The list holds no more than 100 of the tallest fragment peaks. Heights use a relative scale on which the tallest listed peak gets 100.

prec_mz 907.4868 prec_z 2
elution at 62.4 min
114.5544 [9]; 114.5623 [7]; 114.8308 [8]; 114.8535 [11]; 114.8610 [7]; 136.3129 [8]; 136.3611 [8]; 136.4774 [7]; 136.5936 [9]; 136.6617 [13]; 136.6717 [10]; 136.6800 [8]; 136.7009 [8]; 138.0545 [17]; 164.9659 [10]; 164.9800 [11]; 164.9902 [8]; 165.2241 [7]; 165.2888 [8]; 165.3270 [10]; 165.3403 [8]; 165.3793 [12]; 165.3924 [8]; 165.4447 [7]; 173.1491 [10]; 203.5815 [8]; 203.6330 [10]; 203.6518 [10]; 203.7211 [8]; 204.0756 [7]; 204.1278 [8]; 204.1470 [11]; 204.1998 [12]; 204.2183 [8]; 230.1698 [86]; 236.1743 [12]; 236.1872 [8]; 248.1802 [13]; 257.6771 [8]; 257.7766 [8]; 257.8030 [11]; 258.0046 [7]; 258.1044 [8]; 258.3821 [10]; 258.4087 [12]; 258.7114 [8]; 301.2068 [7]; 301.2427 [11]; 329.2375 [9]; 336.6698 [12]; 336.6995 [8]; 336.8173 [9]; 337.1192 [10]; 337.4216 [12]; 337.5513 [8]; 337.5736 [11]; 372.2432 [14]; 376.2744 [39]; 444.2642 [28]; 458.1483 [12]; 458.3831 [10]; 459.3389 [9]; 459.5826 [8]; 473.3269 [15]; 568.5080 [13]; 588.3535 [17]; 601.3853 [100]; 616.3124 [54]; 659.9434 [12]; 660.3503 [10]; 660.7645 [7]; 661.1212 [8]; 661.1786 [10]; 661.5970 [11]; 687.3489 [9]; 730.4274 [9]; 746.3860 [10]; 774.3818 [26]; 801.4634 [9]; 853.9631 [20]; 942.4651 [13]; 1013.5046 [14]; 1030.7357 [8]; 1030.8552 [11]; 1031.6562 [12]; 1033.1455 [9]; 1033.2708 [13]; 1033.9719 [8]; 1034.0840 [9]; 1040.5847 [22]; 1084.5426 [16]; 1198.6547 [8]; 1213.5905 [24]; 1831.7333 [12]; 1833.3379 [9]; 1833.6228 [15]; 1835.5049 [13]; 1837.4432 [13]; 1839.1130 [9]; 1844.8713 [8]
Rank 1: [TMT6plex]-VN[Deamidated]GDASPAAAEPGAK[TMT6plex] - 99%
Modifications: a TMT 6/10/11-plex tag on the N-terminus, deamidation on N2 and a TMT 6/10/11-plex tag on K15
Molecular formula: C72[13C]8H130N18[15N]2O27
Theoretical neutral mass: 1812.9623 Da
Precursor mass error: -1.8 ppm
Explained intensity: 37%
Cleavages seen: 10 of 14
Precursor neutral mass: 1812.959 Da
Marked peaks: 601.3853 y4, 230.1698 whole tag, 616.3124 b4, 376.2744 y1, 444.2642 b2, 774.3818 b6, 1213.5905 b11, 1040.5847 y9, 1084.5426 b10, 1013.5046 b9, 942.4651 b8, 301.2427 a1, 746.3860 a6, 801.4634 y6, 730.4274 y5, 329.2375 b1, 687.3489 b5, 1198.6547 y11

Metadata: Sample origin: Mus musculus. Conditions of this sample: material: primary lung fibroblasts; tmt channels: control, hypoosmotic, hyperosmotic, low temperature, high temperature (duplicates) mixed in one run. The sample was digested using trypsin. For these measurements the instrument was Q Exactive and fragmentation was done by HCD.